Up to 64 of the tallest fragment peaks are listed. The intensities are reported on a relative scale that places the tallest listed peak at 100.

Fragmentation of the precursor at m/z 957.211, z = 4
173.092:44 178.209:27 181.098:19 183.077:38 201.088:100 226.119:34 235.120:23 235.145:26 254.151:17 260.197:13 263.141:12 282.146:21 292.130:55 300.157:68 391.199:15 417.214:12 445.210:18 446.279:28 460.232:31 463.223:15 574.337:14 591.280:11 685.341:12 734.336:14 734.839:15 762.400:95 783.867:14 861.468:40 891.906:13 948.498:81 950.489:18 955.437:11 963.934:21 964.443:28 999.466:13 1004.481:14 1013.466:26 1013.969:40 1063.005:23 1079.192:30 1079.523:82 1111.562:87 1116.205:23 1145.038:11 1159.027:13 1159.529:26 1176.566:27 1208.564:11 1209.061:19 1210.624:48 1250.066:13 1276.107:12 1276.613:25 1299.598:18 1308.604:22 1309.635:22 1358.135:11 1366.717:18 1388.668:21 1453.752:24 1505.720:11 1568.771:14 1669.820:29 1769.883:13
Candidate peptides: {"EAVYQPQPHPQPAPYGHC[+57.0215]VTDSGVVYSVGMQWLK": "firm"}
PTMs: carbamidomethylation on C18 | Explained intensity: 72% | Bond coverage: 19 of 33 | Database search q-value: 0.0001 | Species: Macaca mulatta | Neutral mass: 3824.815 Da | Residues whose order the peaks leave open: E1-A2, P6-Q7, P8-H9, P10-Q11, P12-V19, G23-V24, G29-M30, L33-K34
Fragment matches: [(201.09, "b2"), (762.40, "y6"), (1111.56, "y9"), (1079.52, "y29^3+ 13C"), (948.50, "y8"), (300.16, "b3"), (292.13, "internal YQ"), (1210.62, "y10"), (173.09, "a2"), (861.47, "y7"), (183.08, "b2-H2O"), (226.12, "internal QP"), (460.23, "internal PQPH"), (1079.19, "y29^3+"), (1669.82, "y15"), (446.28, "y3"), (235.15, "internal VY-CO"), (1276.61, "y23^2+ 13C"), (1453.75, "y13"), (235.12, "internal PH"), (1308.60, "b24^2+"), (1388.67, "y25^2+"), (282.15, "b3-H2O"), (1299.60, "b24-H2O^2+"), (1366.72, "y12"), (445.21, "b4-H2O"), (391.20, "internal VYQ"), (463.22, "b4"), (574.34, "y4"), (1568.77, "y14"), (1250.07, "b23-H2O^2+"), (260.20, "y2"), (263.14, "internal VY"), (1276.11, "y23^2+"), (685.34, "internal PQPHPQ"), (591.28, "b5"), (1358.14, "b25^2+"), (1505.72, "y27^2+")]

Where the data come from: The sample is from Macaca mulatta. Sample details: material: depleted plasma; health: cortical injury of primary motor cortex; time: 14 days after injury (before second infusion). The enzyme used for digestion was trypsin. For these measurements the instrument was Orbitrap Fusion Lumos and fragmentation was done by HCD.